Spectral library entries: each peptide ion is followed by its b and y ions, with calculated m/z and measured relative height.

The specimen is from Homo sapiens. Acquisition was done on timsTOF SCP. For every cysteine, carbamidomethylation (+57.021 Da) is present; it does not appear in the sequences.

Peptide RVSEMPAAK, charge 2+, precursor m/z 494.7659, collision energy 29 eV
218.150 = 22 "y2"
289.187 = 34 "y3"
343.209 = 53 "b3"
386.240 = 42 "y4"
472.251 = 50 "b4"
517.280 = 18 "y5"
603.292 = 100 "b5"
646.323 = 34 "y6"
700.345 = 20 "b6"
733.355 = 13 "y7"
771.382 = 57 "b7"
832.423 = 25 "y8"
842.419 = 21 "b8"

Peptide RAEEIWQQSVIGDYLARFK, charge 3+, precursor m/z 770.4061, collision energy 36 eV
294.181 = 12 "y2"
357.188 = 60 "b3"
393.201 = 65 "b6²⁺"
399.237 = 74 "y6²⁺"
450.282 = 39 "y3"
457.230 = 64 "b7²⁺"
485.261 = 79 "y8²⁺"
486.231 = 35 "b4"
521.259 = 100 "b8²⁺"
521.319 = 32 "y4"
541.803 = 79 "y9²⁺"
564.775 = 79 "b9²⁺"
591.338 = 52 "y10²⁺"
599.315 = 48 "b5"
634.404 = 39 "y5"
634.854 = 57 "y11²⁺"
785.394 = 41 "b6"
797.467 = 28 "y6"
838.407 = 23 "b14²⁺"
912.494 = 35 "y7"
913.453 = 29 "b7"
969.515 = 33 "y8"
1041.511 = 30 "b8"
1082.053 = 38 "b18²⁺"
1082.599 = 44 "y9"
1181.668 = 28 "y10"
1227.612 = 32 "b10"
1268.700 = 24 "y11"
1396.758 = 23 "y12"

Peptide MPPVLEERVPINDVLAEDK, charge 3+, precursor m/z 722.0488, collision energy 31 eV
262.140 = 56 "y2"
326.153 = 63 "b3"
425.222 = 67 "b4"
462.219 = 60 "y4"
526.284 = 97 "b9²⁺"
538.306 = 69 "b5"
667.348 = 44 "b6"
674.372 = 40 "y6"
684.878 = 29 "y12²⁺"
745.887 = 81 "b13²⁺"
749.399 = 100 "y13²⁺"
813.920 = 63 "y14²⁺"
870.462 = 88 "y15²⁺"
887.482 = 29 "b16²⁺"
968.523 = 54 "y17²⁺"
1017.049 = 75 "y18²⁺"